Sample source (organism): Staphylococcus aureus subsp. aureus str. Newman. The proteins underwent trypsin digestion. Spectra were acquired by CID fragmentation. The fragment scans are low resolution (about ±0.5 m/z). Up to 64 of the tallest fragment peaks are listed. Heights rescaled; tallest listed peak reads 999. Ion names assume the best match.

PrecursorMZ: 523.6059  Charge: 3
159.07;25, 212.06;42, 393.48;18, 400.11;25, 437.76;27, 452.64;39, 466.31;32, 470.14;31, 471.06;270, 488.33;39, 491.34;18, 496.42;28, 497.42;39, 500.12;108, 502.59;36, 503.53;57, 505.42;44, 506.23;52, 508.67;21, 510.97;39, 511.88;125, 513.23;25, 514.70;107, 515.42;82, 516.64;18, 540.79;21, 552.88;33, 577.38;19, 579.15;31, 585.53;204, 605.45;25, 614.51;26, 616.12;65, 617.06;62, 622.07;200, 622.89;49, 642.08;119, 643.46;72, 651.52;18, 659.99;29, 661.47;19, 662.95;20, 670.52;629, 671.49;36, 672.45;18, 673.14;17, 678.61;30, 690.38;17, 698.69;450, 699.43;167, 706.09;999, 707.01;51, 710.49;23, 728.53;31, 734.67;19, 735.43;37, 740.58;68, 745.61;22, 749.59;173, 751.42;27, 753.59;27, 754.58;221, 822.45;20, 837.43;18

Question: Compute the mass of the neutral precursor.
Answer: The value is 1567.796 Da, the product of (m/z − 1.00728) and 3.

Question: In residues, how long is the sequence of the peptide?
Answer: It contains 15 residues.

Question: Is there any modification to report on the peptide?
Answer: Nope.

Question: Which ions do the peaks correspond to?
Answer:
- y10²⁺, 585.53
- y11²⁺, 642.08
- y12²⁺, 670.52
- y13²⁺, 706.09
- y14²⁺, 749.59
- y14³⁺, 500.12
- b2, 159.07
- b5, 400.11
- b6, 515.42
- b3-H2O, 212.06
- y8²⁺ or y13³⁺, 471.06

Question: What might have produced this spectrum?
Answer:
1. ASAGLDNVITLSDHR - secure

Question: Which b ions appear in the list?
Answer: b2, b5 and b6.

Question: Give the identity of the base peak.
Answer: Identity of m/z 706.09: y13²⁺ - the last 13 residues (AGLDNVITLSDHR), charge 2+.

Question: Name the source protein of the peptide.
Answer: Thiol peroxidase (tpx, P66954), residues 94 to 108.